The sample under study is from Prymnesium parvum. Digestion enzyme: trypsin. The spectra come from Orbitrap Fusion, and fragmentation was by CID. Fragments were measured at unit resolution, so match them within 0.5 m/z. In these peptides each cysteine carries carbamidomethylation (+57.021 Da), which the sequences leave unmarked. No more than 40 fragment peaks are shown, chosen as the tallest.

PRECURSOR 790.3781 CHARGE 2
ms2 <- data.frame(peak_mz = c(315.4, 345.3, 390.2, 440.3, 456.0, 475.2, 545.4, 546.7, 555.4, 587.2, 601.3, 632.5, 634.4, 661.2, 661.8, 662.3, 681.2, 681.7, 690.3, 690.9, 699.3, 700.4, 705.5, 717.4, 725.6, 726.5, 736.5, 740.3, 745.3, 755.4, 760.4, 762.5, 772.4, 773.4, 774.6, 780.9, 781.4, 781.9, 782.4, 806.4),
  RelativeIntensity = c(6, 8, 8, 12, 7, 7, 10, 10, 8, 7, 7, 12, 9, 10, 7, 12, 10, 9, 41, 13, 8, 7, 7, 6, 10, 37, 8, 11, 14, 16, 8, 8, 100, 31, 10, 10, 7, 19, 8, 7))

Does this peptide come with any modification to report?
No modifications to list.

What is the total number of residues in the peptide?
It contains 16 residues.

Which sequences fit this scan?
TVGGTETAGSAEESRK
Certainty: almost certain, 99%

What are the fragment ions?
y3+ = 390.2, y7+ = 806.4, y13++ = 661.8, y14++ = 690.3, b6+ = 545.4, b8+ = 717.4, b8-H2O+ = 699.3, precursor-H2O++ = 781.4

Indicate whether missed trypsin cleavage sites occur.
Yes; the enzyme missed 1, after R15.